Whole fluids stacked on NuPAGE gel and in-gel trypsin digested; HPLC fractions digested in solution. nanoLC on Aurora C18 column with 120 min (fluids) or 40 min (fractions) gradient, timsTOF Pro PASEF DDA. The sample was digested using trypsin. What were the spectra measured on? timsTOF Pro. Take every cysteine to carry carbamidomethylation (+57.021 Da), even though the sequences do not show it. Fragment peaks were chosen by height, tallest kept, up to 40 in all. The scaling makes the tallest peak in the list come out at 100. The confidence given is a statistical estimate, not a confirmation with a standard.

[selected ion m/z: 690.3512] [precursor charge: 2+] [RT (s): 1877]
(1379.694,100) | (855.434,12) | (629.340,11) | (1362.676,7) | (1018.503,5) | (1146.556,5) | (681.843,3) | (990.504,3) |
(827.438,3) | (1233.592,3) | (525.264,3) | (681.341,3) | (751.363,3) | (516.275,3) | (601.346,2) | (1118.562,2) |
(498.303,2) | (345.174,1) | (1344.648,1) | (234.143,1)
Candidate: RLVEMPEYQSK - 80%; else RIVEMPEYQSK - 20%
I/L variants: identical fragment masses.
Matched peaks for the leading candidate: 1379.694 parent | 855.434 b7 | 629.340 b5 | 1018.503 b8 | 1146.556 b9 | 681.843 parent-NH3 2+ | 990.504 a8 | 827.438 a7 | 1233.592 b10 | 525.264 y4 | 681.341 parent-H2O 2+ | 751.363 y6 | 601.346 a5 | 1118.562 a9 | 498.303 b4 | 345.174 y3-NH3 | 234.143 y2